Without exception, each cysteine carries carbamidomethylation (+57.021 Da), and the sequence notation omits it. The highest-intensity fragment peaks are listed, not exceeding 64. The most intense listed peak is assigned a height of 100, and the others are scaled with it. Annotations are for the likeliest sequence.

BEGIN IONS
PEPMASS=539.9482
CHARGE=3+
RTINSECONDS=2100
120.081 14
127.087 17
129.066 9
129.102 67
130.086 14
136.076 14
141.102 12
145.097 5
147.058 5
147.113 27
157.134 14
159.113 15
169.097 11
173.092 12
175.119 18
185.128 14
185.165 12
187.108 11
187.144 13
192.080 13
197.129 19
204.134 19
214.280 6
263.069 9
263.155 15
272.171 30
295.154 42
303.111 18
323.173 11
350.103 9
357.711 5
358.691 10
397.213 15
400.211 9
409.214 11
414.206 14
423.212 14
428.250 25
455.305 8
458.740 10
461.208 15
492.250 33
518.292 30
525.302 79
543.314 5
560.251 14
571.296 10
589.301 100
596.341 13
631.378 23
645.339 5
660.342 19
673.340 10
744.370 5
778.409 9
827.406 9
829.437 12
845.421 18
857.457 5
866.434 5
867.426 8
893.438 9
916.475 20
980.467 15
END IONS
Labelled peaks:
mz,ion
147.113,y1 +K
492.250,y4 +PTM[+15.9949]
589.301,y5 +P
295.154,y5^2
660.342,y6 +A
303.111,b2 +[+43.0058]-MQ
560.251,b4 +KE
673.340,b5 +I
845.421,b7 +TA
423.212,b7^2
129.102,y1-H2O
130.086,y1-NH3
428.250,y4-CH4SO
525.302,y5-CH4SO
571.296,y5-H2O
263.155,y5-CH4SO^2
596.341,y6-CH4SO
827.406,b7-H2O
414.206,b7-H2O^2
147.058,a1
645.339,a5
Candidates:
- [+43.0058]-MQKEITALAPPTM[+15.9949]K	0.80

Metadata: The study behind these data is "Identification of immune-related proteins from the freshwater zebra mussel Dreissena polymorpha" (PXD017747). Sample origin: Dreissena polymorpha. Cleaved with trypsin. These spectra were measured on Q Exactive HF.